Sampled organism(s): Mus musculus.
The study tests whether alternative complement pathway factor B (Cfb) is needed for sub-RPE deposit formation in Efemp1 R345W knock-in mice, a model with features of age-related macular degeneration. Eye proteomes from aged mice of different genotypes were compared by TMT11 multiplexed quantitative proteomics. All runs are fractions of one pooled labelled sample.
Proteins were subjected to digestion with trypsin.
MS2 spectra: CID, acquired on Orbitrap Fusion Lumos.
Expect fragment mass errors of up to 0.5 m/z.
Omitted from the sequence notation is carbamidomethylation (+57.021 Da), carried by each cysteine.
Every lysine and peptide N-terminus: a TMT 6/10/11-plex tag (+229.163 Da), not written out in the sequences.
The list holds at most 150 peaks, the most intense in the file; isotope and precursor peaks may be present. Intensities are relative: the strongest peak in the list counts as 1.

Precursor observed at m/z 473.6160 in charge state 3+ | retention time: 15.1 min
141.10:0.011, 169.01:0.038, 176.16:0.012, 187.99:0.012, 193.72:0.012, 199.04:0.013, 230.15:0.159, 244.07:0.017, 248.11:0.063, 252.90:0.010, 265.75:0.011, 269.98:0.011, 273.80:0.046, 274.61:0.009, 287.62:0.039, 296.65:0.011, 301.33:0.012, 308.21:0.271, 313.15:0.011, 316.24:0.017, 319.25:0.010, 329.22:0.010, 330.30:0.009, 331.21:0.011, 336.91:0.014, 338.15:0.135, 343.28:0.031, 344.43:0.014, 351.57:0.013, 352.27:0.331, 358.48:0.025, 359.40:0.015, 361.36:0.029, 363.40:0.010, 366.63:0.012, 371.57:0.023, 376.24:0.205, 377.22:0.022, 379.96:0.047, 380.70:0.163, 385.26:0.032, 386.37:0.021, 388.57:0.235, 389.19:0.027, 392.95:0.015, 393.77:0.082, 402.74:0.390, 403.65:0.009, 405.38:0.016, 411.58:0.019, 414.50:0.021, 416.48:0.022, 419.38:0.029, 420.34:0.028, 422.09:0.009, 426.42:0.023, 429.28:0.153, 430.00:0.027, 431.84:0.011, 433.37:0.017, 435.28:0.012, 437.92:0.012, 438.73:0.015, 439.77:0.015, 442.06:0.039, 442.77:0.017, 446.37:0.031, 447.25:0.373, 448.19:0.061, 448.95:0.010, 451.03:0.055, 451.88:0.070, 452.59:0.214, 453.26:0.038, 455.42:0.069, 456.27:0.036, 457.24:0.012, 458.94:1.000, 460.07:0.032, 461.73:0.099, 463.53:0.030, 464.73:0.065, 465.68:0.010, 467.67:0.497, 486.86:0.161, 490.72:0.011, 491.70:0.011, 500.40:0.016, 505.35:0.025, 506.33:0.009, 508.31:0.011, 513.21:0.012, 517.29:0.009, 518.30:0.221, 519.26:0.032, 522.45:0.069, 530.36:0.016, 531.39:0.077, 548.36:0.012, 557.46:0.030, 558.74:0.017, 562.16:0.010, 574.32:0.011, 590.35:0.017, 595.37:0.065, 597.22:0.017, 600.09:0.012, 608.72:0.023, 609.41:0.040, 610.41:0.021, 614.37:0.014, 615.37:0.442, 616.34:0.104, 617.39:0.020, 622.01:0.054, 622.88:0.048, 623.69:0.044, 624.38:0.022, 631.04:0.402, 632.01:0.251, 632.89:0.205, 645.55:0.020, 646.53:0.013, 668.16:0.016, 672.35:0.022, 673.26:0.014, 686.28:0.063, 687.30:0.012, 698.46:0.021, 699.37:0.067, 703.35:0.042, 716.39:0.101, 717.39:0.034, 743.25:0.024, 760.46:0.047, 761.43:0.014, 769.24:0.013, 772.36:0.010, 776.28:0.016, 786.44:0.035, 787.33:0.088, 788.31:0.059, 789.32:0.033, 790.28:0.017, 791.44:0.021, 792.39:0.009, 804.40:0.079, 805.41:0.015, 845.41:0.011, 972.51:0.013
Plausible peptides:
1. RTSETPAAK | confident
Chemical formula: C55[13C]8H109N15[15N]2O19; Error: -2.3 ppm; Matched intensity: 39%; Bonds covered: 5 of 8; Measured neutral mass: 1417.826 Da
What each peak is: 308.21 = y4 2+, 352.27 = b4 2+, 376.24 = y1, 377.22 = y1 isotope, 393.77 = b5-H2O 2+, 402.74 = b5 2+, 429.28 = y2-H2O, 447.25 = y2, 448.19 = y2 isotope, 467.67 = parent-H2O 3+, 486.86 = b7 2+, 518.30 = y3, 519.26 = y3 isotope, 615.37 = y4, 616.34 = y4 isotope, 703.35 = b4, 716.39 = y5, 717.39 = y5 isotope, 787.33 = b5-NH3, 804.40 = b5, 805.41 = b5 isotope